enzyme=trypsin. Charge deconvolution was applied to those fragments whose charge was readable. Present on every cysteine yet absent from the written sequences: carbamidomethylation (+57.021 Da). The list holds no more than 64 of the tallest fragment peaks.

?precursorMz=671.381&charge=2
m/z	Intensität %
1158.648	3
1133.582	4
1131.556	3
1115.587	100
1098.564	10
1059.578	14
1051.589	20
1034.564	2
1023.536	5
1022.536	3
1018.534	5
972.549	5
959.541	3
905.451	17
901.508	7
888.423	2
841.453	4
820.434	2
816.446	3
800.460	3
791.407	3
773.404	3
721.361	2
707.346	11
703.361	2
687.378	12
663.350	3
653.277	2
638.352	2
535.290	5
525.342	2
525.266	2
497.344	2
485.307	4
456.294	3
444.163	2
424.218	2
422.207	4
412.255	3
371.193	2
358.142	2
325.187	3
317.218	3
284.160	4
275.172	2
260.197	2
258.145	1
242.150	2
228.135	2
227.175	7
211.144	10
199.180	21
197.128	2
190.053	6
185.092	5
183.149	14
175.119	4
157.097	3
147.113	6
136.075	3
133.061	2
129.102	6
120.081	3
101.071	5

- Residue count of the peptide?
  A total of 11 residues.

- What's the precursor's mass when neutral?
  It comes to 1340.747 Da, via (m/z − 1.00728) × 2.

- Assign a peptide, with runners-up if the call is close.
  LLPLNQQLM[Oxidation]QK
Confidence in the match: 0.99

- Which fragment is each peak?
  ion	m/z
imm Q	101.071
y1-H2O	129.102
y1	147.113
int(LP-CO)	183.149
a2	199.180
int(LP)	211.144
b2	227.175
int(LN)	228.135
int(QL)	242.150
y2-NH3	258.145
y2	275.172
int(PLN)	325.187
y3	422.207
y4	535.290
y5	663.350
y6	791.407
y7-CH4SO	841.453
y7-NH3	888.423
y7	905.451
y8	1018.534
y9-CH4SO	1051.589
y9-NH3	1098.564
y9	1115.587